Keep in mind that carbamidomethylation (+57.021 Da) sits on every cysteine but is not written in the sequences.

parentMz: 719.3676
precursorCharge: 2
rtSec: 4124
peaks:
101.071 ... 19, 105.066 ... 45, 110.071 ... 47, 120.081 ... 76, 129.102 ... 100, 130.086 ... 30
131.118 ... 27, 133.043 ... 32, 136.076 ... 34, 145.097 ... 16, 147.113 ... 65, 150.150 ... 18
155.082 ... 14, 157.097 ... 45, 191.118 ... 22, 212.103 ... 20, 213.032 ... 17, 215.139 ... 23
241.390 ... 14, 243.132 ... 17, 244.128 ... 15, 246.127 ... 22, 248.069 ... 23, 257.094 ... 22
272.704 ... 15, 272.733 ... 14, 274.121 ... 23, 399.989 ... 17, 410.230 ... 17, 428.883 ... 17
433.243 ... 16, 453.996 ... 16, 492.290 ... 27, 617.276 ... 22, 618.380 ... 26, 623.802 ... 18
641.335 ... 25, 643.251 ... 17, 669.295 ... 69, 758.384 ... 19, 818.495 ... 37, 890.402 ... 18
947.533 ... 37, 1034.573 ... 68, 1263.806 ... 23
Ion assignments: {"147.11": "y1 +K", "618.38": "y6", "818.50": "y8 +VT", "947.53": "y9 +E", "1034.57": "y10 +S", "157.10": "b2 +GV", "244.13": "b3 +S", "130.09": "y1-NH3", "129.10": "a2", "133.04": "immonium C(cam)"}
Suggested sequence: GVSCSEVTASSLIK 99%
Modified residues: only the fixed ones | Chemical formula: C59H104N16O23S | Theoretical neutral mass: 1436.7181 Da | Explained intensity: 35% | Bond coverage: 7 of 13 | Precursor neutral mass: 1436.721 Da

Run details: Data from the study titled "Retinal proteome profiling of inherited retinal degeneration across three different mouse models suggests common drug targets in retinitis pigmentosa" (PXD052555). The sample comes from Mus musculus. Sample details: material: retina; genotype: wild type; health: healthy; time: postnatal day 38; setting: dark rearing to postnatal day 28, then cyclic light rearing for 9 days; sex: male. The peptides result from digestion with trypsin. Acquisition details: instrument Q Exactive, fragmentation HCD.